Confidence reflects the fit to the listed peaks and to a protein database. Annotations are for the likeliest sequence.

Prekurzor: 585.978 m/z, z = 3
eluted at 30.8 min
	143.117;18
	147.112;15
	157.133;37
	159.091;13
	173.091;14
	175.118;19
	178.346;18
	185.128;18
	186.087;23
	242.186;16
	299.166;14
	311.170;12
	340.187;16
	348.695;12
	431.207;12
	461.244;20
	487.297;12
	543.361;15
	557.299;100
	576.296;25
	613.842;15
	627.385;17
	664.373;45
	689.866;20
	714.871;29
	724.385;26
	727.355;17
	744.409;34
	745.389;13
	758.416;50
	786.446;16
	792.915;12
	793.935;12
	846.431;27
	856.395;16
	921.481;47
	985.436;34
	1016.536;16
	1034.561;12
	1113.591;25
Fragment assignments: y1 (175.118) | b3-NH3 (311.170) | y10²⁺ (557.299) | y11²⁺ (613.842) | y13²⁺ (714.871) | y6 (745.389) | y15²⁺ (792.915) | y7 (846.431) | y9 (1016.536) | y10 (1113.591)
First choice: K[Carbamyl]GVSDLPGLTDTEKPR [moderate] / [Carbamyl]-KGVSDLPGLTDTEKPR [very weak]
The peaks do not settle the modification site.
Source protein: Small ribosomal subunit protein eS6y (RPS6B, P51430)
Precursor neutral mass: 1754.912 Da

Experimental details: Source species: Arabidopsis thaliana. Recorded for this sample: material: whole seedlings; time: 11 days old. Proteins were proteolysed with trypsin. How were the spectra acquired? On Orbitrap Fusion Lumos, using HCD.